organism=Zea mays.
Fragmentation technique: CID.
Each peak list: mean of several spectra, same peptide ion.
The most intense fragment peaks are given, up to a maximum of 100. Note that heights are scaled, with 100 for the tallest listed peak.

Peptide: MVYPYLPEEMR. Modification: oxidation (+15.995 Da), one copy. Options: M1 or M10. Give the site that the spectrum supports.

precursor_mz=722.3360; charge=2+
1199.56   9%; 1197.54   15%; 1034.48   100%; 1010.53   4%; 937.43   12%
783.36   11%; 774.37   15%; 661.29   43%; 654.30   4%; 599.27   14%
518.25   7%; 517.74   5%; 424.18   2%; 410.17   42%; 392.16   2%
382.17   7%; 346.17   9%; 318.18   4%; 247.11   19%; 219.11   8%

Modified at M1: M[Oxidation]VYPYLPEEMR. For b3 at 410.17, y5 at 661.29 and y8 at 1034.48, M1 gives a match and placement on M10 gives none.

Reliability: 99%
Peak identities: 1034.48 y8, 661.29 y5, 410.17 b3, 247.11 b2, 1197.54 y9, 774.37 y6, 599.27 y9^2+, 937.43 y7, 783.36 b6, 346.17 b3-CH4SO, 219.11 a2, 382.17 a3, 517.74 y8^2+, 424.18 internal YPY, 392.16 b3-H2O